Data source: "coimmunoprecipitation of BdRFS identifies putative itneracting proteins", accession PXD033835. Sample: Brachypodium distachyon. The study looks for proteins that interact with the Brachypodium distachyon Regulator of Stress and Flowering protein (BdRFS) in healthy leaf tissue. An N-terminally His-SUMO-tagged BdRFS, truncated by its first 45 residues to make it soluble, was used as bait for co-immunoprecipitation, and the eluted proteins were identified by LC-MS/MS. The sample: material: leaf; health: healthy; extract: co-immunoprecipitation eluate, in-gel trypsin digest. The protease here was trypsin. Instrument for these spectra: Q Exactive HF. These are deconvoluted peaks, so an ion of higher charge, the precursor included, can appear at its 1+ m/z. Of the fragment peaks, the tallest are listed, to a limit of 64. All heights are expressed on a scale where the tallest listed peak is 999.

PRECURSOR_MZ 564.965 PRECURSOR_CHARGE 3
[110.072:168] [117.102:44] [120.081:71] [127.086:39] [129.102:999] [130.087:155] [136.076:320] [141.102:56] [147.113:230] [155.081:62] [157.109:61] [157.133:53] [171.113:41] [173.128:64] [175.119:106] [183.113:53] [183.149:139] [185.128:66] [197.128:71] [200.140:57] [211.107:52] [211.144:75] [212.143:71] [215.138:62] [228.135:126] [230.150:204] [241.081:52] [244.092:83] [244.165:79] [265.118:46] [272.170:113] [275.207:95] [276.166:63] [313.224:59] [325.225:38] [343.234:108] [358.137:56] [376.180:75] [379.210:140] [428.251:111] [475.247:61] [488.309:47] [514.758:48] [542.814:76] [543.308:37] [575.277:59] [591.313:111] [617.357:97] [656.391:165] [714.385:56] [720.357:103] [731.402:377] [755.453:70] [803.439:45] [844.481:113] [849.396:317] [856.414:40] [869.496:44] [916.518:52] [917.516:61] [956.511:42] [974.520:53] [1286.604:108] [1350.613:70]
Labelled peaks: 147.113 = y1, 275.207 = y2, 617.357 = y5, 731.402 = y6, 844.481 = y7, 200.140 = b2, 313.224 = b3, 428.251 = b4, 591.313 = b5, 720.357 = b6, 849.396 = b7, 129.102 = y1-H2O, 130.087 = y1-NH3, 714.385 = y6-NH3, 956.511 = y8-NH3, 183.113 = b2-NH3, 358.137 = int(NEN), 136.076 = Y immonium
First choice: KALDYEELNENVKK (confidence 0.99)
Cleavages seen: 10 of 13
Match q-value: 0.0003
Taxon: Brachypodium distachyon
Stretches of unproven order: K1-A2, E10-V12